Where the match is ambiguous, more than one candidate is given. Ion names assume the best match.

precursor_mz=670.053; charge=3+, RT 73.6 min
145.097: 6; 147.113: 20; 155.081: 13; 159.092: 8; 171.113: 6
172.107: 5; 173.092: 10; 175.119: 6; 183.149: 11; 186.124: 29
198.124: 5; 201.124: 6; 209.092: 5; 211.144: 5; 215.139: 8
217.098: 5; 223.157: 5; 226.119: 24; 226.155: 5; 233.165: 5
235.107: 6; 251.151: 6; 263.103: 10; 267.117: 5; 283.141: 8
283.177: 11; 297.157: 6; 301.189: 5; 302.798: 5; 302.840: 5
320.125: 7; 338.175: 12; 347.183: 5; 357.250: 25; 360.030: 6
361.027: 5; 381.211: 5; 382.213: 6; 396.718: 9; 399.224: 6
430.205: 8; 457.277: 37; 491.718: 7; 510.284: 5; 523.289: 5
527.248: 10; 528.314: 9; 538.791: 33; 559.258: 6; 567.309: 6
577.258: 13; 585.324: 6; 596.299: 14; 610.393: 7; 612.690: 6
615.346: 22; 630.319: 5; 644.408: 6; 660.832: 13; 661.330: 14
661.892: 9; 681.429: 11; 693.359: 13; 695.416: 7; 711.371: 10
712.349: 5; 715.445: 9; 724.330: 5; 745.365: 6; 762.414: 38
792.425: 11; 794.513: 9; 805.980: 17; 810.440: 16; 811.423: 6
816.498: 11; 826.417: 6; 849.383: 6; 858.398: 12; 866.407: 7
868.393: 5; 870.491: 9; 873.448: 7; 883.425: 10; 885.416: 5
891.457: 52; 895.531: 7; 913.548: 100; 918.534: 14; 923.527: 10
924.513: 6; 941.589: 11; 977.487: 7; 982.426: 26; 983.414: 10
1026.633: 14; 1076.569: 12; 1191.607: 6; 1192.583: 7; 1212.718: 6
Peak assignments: 147.113 -> y(1) +K, 644.408 -> y(5), 715.445 -> y(6) +A, 816.498 -> y(7) +T, 913.548 -> y(8) +P, 457.277 -> y(8)^2, 1026.633 -> y(9) +I, 1212.718 -> y(11) +SV, 805.980 -> y(15)^2, 918.534 -> y(18)^2 +PGA, 612.690 -> y(18)^3, 173.092 -> b(2) +AT, 528.314 -> y(4)-NH3, 895.531 -> y(8)-H2O, 155.081 -> b(2)-H2O, 145.097 -> a(2), 226.119 -> internal PGA, 399.224 -> internal PSLT, 523.289 -> internal PGAPSL, 585.324 -> internal PSLTSV
Candidate peptides:
#1 ATPGAPSLTSVIPTAVERLK | 90%
Modifications: none
Chemical formula: C89H154N24O28
Cleavages seen: 9 of 19
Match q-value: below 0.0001
Protein match: Protein HIRA (Hira, Q61666)
Position in protein: 574-593

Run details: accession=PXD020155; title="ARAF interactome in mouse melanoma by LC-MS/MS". Taxonomy: Mus musculus. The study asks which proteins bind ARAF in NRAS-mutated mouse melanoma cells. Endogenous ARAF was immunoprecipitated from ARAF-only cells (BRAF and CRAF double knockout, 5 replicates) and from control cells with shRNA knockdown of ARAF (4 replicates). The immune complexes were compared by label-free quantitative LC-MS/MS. Conditions of this sample: strain: NRAS-mutated mouse melanoma cells; material: cultured melanoma cells; medium: HAM F-12 with 10% fetal bovine serum; extract: anti-ARAF immunoprecipitation, on-bead tryptic digest. Digestion was done with trypsin. Which instrument and fragmentation? Q Exactive HF-X and HCD.